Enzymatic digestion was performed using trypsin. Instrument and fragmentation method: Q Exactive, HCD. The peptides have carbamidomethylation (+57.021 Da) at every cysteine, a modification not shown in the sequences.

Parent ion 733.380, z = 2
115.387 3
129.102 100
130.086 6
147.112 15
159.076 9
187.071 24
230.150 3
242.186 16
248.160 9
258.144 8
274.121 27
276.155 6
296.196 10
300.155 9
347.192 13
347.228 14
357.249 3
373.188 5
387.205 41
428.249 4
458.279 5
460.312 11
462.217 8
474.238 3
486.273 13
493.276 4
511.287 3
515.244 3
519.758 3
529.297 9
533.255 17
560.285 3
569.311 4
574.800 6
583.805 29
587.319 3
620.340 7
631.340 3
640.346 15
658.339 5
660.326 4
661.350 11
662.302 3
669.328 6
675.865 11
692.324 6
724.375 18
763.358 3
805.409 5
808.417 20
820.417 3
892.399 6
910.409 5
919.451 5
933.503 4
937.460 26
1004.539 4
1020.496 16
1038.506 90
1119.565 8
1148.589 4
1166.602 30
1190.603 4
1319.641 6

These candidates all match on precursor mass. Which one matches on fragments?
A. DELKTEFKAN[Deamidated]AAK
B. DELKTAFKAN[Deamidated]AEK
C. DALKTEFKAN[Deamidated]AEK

Answer: C (DALKTEFKAN[Deamidated]AEK). Matched fragment ions of the b and y series: 4 for A, 17 for B and 27 for C.

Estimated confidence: near certain, 99%
Fragment assignments: y1 147.112, y2 276.155, y3 347.192, y4 462.217, y5 533.255, y6 661.350, y7 808.417, y8 937.460, y9 1038.506, y9++ 519.758, y10 1166.602, y10++ 583.805, y11++ 640.346, y12++ 675.865, b2 187.071, b3 300.155, b4 428.249, b5 529.297, b6 658.339, b7 805.409, b8 933.503, b9 1004.539, b10 1119.565, b10++ 560.285, b11 1190.603, b12 1319.641, b12++ 660.326, y1-H2O 129.102, y1-NH3 130.086, y2-H2O 258.144, y5-H2O 515.244, y8-H2O 919.451, y9-H2O 1020.496, y10-H2O 1148.589, y10-H2O++ 574.800, y11-H2O++ 631.340, b5-H2O 511.287, a2 159.076, precursor-H2O++ 724.375, int(KT) 230.150, int(LK) 242.186